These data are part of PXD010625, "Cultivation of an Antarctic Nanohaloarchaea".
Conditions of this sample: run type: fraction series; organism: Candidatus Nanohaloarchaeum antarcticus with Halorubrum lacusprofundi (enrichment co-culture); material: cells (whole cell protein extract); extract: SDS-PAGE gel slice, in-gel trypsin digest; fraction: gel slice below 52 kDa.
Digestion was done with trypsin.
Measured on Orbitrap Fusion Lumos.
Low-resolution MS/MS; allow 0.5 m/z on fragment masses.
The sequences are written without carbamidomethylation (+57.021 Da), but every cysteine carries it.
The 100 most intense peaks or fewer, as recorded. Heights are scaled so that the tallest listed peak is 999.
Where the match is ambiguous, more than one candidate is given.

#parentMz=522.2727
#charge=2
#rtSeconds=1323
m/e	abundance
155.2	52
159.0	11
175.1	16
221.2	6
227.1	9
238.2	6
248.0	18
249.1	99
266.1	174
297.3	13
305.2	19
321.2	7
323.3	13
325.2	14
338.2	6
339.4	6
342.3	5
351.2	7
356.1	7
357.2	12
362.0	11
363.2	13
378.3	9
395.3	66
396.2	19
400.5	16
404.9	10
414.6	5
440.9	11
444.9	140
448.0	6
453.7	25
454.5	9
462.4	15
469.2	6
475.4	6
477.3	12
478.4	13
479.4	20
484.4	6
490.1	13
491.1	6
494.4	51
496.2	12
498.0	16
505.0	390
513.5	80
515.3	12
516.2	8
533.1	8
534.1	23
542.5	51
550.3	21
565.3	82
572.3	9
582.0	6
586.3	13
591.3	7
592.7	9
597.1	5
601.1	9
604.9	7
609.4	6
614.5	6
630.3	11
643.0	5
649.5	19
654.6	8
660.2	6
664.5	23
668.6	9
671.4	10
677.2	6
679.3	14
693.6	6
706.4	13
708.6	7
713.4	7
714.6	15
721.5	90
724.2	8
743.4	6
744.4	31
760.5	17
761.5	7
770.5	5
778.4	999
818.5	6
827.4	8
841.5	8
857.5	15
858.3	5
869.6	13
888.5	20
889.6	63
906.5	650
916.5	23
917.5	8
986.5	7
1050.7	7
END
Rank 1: HQGGVAVGYR
Confidence: high, 99%
Modified residues: none
Chemical formula: C45H70N16O13
Theoretical neutral mass: 1042.5308 Da
Mass error: +0.0 ppm
Backbone bonds with an ion: 7 of 9
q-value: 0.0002
Neutral mass: 1042.531 Da
Residues whose order the peaks leave open: G8-R10
Ions assigned:
778.4: y8
906.5: y9
266.1: b2
249.1: b2-NH3
721.5: y7
565.3: y5
513.5: parent-H2O++
395.3: y3
889.6: y9-NH3
494.4: y4
664.5: y6
550.3: b6
396.2: y3 isotope